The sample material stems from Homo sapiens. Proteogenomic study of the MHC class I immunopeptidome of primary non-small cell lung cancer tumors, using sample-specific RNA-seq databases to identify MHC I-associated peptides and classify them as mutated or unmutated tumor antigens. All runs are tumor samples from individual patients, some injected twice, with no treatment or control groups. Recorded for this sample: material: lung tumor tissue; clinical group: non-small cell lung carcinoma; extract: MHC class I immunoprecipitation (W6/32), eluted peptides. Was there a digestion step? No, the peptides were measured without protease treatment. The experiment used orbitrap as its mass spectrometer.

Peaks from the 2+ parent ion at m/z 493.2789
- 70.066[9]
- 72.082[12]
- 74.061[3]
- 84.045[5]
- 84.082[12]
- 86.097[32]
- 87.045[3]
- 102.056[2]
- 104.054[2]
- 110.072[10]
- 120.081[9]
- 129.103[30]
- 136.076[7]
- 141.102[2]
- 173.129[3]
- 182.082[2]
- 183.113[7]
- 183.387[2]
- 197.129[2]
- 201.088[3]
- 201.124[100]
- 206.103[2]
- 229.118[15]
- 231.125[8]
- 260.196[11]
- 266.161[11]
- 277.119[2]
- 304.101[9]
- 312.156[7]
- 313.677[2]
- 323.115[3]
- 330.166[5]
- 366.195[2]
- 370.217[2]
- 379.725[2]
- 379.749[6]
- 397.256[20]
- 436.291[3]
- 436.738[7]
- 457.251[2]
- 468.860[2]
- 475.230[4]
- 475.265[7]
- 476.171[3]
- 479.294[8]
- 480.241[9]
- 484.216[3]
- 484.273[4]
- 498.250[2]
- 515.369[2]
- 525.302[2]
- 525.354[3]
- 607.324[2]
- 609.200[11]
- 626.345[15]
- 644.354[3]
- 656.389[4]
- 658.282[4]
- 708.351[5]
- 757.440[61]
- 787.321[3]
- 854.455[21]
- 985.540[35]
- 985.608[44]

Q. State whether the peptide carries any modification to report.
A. The answer is no.

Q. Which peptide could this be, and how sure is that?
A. DITMKHKL
Est. probability: 0.99

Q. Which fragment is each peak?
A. 74.061 -> imm T; 84.082 -> imm K-NH3; 86.097 -> imm L/I; 104.054 -> imm M; 110.072 -> imm H; 201.124 -> a2; 229.118 -> b2; 260.196 -> y2; 266.161 -> internal-KH; 312.156 -> b3-H2O; 330.166 -> b3; 370.217 -> y6-H2O++; 397.256 -> y3; 484.273 -> parent-H2O++; 498.250 -> internal-TMKH; 525.354 -> y4; 656.389 -> y5; 708.351 -> b6-H2O; 757.440 -> y6; 854.455 -> b7

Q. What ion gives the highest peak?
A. The m/z 201.124 peak is a2, meaning the first 2 residues (DI), charge 1+, minus CO.

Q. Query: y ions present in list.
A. y2, y3, y4, y5 and y6.

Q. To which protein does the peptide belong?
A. Tyrosine-protein kinase ABL1 (ABL1, P00519), residues 241 to 248 (other genes whose proteins hold it: 1).